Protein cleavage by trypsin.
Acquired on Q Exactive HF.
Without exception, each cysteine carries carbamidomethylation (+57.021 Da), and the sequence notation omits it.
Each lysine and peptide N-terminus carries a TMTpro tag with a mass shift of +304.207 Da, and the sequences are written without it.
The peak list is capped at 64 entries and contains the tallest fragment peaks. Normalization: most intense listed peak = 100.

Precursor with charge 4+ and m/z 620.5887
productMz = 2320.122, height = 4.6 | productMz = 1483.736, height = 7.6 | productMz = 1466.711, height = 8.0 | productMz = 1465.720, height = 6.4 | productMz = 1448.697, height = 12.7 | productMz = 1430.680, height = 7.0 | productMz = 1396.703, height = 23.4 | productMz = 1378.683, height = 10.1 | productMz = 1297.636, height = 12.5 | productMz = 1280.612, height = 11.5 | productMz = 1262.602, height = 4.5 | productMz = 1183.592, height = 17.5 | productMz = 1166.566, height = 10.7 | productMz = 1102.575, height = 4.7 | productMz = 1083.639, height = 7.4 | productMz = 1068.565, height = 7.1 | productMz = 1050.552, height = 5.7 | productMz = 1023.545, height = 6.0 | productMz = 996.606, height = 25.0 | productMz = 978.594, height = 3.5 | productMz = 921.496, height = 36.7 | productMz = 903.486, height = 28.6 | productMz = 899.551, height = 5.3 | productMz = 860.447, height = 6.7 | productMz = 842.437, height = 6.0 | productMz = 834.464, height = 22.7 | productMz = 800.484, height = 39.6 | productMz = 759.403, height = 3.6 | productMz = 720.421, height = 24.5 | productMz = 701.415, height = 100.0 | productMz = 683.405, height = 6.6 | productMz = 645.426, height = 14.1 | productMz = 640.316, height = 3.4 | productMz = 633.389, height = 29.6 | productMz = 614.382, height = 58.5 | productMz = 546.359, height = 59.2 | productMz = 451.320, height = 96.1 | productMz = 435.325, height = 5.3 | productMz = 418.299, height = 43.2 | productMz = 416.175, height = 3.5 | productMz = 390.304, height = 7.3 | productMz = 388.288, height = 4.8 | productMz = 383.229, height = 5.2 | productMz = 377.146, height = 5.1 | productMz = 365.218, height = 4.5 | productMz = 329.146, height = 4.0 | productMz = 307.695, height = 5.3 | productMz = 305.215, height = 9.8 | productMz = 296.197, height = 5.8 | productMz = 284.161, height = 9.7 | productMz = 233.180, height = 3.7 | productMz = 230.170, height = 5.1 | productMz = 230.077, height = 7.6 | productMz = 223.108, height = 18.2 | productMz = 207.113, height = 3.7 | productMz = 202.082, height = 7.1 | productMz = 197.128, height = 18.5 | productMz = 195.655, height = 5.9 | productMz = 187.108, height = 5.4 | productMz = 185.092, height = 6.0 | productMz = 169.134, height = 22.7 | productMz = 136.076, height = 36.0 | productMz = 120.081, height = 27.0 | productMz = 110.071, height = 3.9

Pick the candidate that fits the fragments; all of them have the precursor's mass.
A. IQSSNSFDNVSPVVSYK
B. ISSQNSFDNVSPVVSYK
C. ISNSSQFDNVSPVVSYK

Answer: A (IQSSNSFDNVSPVVSYK). Matched b and y fragment ions: 19 for A, 17 for B and 15 for C.

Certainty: 0.99
Fragment assignments: y3 = 701.415, y1 = 451.320, b2 = 546.359, y2 = 614.382, b1 = 418.299, y4 = 800.484, b6 = 921.496, immonium Y = 136.076, b3 = 633.389, b6-H2O = 903.486, immonium F = 120.081, y6 = 996.606, b4 = 720.421, b10 = 1396.703, internal-PV-CO = 169.134, b5 = 834.464, internal-PV = 197.128, b8 = 1183.592, b9 = 1297.636, b9-NH3 = 1280.612, b8-NH3 = 1166.566, b10-H2O = 1378.683, whole tag = 305.215, internal-VSP = 284.161, b11-NH3 = 1466.711, b11 = 1483.736, internal-DN = 230.077, y7 = 1083.639, a1 = 390.304, internal-SN = 202.082, b7 = 1068.565, y3-H2O = 683.405, b11-H2O = 1465.720, internal-SP = 185.092, internal-PVV = 296.197, b7-H2O = 1050.552, internal-VS = 187.108, y2^2+ = 307.695, y5 = 899.551, internal-VSPV = 383.229, internal-FDN = 377.146, internal-DNV = 329.146, internal-DNVS = 416.175, y6-H2O = 978.594